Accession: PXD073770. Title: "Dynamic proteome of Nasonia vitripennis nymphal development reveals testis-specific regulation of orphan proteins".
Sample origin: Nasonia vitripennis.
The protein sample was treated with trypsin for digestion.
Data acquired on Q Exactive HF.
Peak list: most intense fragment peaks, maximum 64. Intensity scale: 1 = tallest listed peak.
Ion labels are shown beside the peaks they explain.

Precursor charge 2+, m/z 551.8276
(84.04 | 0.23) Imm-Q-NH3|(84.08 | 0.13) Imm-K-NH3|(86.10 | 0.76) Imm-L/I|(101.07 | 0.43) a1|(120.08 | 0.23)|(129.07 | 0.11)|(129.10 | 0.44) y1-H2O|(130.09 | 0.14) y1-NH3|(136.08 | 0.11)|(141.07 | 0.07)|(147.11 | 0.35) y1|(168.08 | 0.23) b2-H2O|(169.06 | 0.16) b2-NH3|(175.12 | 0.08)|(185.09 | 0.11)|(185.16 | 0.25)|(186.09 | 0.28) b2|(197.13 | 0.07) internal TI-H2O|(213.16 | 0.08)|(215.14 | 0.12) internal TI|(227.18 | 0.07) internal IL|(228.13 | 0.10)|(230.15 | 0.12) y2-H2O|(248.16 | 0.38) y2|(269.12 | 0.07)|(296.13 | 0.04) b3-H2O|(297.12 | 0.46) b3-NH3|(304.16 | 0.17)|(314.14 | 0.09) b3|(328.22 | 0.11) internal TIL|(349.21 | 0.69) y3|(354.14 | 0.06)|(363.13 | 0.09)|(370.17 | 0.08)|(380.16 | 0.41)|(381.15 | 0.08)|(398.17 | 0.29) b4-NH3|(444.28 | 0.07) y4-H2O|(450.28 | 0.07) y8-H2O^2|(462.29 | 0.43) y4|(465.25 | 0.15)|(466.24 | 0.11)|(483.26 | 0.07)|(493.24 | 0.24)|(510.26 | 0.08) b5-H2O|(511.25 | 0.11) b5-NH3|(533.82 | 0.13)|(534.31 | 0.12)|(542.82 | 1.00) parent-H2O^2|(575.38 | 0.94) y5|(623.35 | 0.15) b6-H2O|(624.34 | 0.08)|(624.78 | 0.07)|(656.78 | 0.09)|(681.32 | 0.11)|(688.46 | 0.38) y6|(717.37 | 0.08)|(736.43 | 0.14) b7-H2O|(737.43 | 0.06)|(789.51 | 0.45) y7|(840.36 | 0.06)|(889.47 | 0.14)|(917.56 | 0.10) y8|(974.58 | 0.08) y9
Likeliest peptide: QGQTILLTTK
How sure: 99%
Mods: none
Molecular formula: C48H87N13O16
Explained intensity: 73%
Backbone bonds with an ion: 9 of 9
Taxon: Nasonia vitripennis
Neutral mass: 1101.641 Da
Residues whose order the peaks leave open: none